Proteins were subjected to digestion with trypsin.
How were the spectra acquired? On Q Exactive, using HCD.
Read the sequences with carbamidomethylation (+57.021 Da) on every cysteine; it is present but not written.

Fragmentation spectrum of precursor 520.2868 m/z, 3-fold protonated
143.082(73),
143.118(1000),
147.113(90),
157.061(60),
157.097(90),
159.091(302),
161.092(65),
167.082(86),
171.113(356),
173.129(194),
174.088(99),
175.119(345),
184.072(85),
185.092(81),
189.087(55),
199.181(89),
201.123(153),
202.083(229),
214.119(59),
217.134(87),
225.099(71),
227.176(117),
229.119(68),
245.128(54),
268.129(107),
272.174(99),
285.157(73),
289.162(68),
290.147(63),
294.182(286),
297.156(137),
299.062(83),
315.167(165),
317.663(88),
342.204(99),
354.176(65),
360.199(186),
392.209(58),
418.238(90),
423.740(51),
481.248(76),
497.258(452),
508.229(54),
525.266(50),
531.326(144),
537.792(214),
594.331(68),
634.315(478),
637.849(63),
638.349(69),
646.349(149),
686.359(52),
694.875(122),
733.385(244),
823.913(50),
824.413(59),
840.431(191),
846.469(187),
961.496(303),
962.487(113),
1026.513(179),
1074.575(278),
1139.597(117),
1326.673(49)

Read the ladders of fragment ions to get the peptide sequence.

A precursor at m/z 520.2868 with charge 3+ means a neutral mass of 1557.839 Da.

y series read C-terminus first; origin at water plus a proton (19.018):
y1 175.119: +156.101 = R
y2 289.162: +114.043 = N
y3 360.199: +71.037 = A
y4 497.258: +137.059 = H
y5 634.315: +137.057 = H
y6 733.385: +99.070 = V
y7 846.469: +113.084 = L/I
y8 961.496: +115.027 = D
y9 1074.575: +113.079 = L/I
Taking the last y ion from MH+ leaves 484.27 = a gap, not read here

The b ladder begins at 1.007 (a proton) and is read from the N-terminus:
b2 171.113: +170.106 = perhaps A + V, or G + L/I (order unknown)
b3 285.157: +114.044 = N

b 285.157 plus y 1074.575 differs from the neutral mass plus two protons by 200.12 = perhaps L/I + S, or T + V (order unknown)

So far the sequence reads [170.106]N[200.12]LDLVHHANR, with masses in place of the unread parts. Leu and Ile weigh the same, so both are written L.

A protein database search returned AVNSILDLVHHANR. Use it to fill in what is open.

The gap of 170.106 is AV, calculated 170.106.
The gap of 200.12 is SI, calculated 200.116.
Total: 1557.838 Da calculated, 1557.839 Da from the precursor.

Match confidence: secure, 99%
What each peak is: a2 = 143.118; b2 = 171.113; int. SI-CO = 173.129; int. NS-CO = 174.088; y1 = 175.119; int. NS-H2O = 184.072; int. IL-CO = 199.181; int. SI = 201.123; int. NS = 202.083; int. VN = 214.119; int. IL = 227.176; int. LD = 229.119; b3-NH3 = 268.129; b3 = 285.157; y2 = 289.162; int. NSI-H2O = 297.156; int. NSI = 315.167; y5 2+ = 317.663; int. ILD = 342.204; b4-H2O = 354.176; y3 = 360.199; y7 2+ = 423.740; y8 2+ = 481.248; y4 = 497.258; y9 2+ = 537.792; y10 2+ = 594.331; y5 = 634.315; y11 2+ = 637.849; y11 2+ iso1 = 638.349; y12-NH3 2+ = 686.359; y12 2+ = 694.875; y6 = 733.385; y7 = 846.469; y8 = 961.496; y9 = 1074.575
Likely co-fragmented peptide: FPSTPSHWLWGHDLKDR (4+), giving b2 = 245.128; y2 = 290.147; y3 = 418.238; y4 = 531.326; y5 = 646.349; y7 = 840.431; y8 = 1026.513; y9 = 1139.597